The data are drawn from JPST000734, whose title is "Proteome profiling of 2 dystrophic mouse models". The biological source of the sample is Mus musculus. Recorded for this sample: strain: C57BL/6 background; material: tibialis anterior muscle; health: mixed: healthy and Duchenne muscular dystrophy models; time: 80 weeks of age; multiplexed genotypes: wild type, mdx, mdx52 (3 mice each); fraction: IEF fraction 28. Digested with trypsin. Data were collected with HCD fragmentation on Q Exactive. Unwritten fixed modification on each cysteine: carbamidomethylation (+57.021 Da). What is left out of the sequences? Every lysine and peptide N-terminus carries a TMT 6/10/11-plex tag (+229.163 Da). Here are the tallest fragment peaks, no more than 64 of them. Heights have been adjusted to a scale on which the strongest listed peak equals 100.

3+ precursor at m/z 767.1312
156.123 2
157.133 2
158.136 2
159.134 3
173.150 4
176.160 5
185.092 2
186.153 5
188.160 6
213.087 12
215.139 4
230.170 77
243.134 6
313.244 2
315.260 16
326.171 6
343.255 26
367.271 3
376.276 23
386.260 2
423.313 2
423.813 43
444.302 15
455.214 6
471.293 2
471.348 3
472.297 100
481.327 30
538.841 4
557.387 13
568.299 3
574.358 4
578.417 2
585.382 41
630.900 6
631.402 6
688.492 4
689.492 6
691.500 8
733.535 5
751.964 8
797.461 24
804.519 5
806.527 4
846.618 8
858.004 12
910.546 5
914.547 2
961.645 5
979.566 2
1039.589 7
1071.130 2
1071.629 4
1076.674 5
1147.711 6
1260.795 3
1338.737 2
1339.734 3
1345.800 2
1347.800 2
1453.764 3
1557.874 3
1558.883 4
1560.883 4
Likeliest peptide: LEIPDLELADDLKK
Posterior probability: 99%
Chemical formula: C96[13C]12H182N19[15N]3O31
Monoisotopic mass: 2298.3655 Da
Mass error: +2.7 ppm
Intensity explained: 86%
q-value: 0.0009
From protein: Titin (Ttn, A2ASS6)
Location: 31230-31243
Measured neutral mass: 2298.372 Da
Stretches of unproven order: P4-D5
Annotation: y1 +K at 376.276, y2 +K at 733.535, y2 2+ at 367.271, y3 +L at 846.618, y3 2+ at 423.813, y4 +D at 961.645, y4 2+ at 481.327, y5 +D at 1076.674, y5 2+ at 538.841, y6 +A at 1147.711, y6 2+ at 574.358, y7 +L at 1260.795, y7 2+ at 630.900, y9 2+ +LE at 751.964, y11 2+ +PD at 858.004, y12 2+ +I at 914.547, b1 +L at 343.255, b2 +E at 472.297, b3 +I at 585.382, b5 +PD at 797.461, b6 +L at 910.546, b7 +E at 1039.589, b10 +LAD at 1338.737, b11 +D at 1453.764, a1 at 315.260, a2 at 444.302, a3 at 557.387, int(PD-CO) at 185.092, int(PD) at 213.087, int(EI-CO) at 215.139, int(EI) at 243.134, int(IPD) at 326.171, int(EIPD) at 455.214, int(LK) at 471.348, int(PDLEL) at 568.299, intact tag at 230.170, y7 2+ iso1 at 631.402, b10 iso1 at 1339.734